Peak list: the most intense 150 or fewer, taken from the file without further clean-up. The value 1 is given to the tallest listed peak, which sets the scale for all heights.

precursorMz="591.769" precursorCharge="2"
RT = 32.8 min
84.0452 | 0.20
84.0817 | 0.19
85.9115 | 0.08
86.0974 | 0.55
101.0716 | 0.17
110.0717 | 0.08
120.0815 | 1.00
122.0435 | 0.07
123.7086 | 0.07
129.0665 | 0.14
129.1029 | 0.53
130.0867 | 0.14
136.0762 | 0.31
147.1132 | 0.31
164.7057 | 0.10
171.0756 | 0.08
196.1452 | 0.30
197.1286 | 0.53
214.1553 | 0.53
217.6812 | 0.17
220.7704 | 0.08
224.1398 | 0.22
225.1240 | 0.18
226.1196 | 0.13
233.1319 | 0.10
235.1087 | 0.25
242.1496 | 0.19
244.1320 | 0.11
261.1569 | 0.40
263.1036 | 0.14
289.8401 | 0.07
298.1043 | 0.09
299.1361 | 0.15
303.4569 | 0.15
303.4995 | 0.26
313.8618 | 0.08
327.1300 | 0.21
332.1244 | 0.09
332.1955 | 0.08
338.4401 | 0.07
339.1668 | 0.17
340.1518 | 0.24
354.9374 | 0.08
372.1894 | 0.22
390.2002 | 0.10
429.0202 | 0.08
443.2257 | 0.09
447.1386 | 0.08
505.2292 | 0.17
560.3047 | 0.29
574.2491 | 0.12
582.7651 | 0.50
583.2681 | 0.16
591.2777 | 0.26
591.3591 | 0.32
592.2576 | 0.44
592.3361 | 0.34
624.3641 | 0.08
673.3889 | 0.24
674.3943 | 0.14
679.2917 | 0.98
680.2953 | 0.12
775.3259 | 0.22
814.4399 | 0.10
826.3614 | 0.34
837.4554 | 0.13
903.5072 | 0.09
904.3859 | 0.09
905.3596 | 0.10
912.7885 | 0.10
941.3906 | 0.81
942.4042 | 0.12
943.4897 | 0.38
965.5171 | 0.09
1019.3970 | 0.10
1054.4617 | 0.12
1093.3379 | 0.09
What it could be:
  QLDFSSDENK, probability 0.99
PTMs: none
Taxon: Drosophila melanogaster
Precursor neutral mass: 1181.523 Da
Annotated peaks:
84.0452,imm. E-18
84.0817,imm. K-17
86.0974,imm. L/I
101.0716,a1
120.0815,imm. F
129.1029,y1-18
130.0867,y1-17
147.1132,y1
214.1553,a2
224.1398,b2-18
225.1240,b2-17
235.1087,internal FS
242.1496,b2
244.1320,y2-17
261.1569,y2
263.1036,internal DF
339.1668,b3-18
340.1518,y6(2+)
372.1894,y3-18
390.2002,y3
505.2292,y4
574.2491,b5-17
582.7651,parent-18(2+)
583.2681,parent-18(2+) M+1
679.2917,y6
680.2953,y6 M+1
775.3259,b7-18
826.3614,y7
905.3596,b8-17
941.3906,y8
1019.3970,b9-17
1054.4617,y9

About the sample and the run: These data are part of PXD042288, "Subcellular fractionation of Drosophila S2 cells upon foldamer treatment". Sample species: Drosophila melanogaster. Sample details: material: cultured cells; medium: Schneider's Drosophila medium; time: 48 h. The peptides result from digestion with trypsin. Mass spectrometer: Q Exactive HF. Fragmentation method: HCD.